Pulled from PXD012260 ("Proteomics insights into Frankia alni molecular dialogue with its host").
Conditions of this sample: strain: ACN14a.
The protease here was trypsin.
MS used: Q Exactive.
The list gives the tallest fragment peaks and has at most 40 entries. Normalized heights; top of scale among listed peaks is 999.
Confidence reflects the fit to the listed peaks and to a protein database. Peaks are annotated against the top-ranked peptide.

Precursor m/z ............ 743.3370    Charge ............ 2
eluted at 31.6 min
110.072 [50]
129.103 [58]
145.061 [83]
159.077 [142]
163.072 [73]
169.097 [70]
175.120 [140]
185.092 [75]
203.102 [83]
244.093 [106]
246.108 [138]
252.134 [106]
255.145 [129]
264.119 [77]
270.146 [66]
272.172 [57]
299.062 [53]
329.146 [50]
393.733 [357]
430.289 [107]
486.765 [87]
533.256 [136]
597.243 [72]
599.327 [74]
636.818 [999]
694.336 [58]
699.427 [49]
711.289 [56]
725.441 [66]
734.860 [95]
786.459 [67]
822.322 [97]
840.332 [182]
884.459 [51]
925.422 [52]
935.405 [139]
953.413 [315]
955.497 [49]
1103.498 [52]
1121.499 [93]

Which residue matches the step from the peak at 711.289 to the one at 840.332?
For a gap of 129.043, the match is glutamate (E), with residue mass 129.043.

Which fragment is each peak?
163.072	y2 +GS
264.119	y3 +T
533.256	y6 +PAT
244.093	b2 +EN
711.289	b6
840.332	b7 +E
953.413	b8 +L
1121.499	b10 +PA
145.061	y2-H2O
246.108	y3-H2O
822.322	b7-H2O
935.405	b8-H2O
1103.498	b10-H2O
925.422	a8
252.134	internal PAT-H2O
270.146	internal PAT
110.072	H immonium

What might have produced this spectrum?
{"ENLC(cam)GHELPATTGS": 0.99}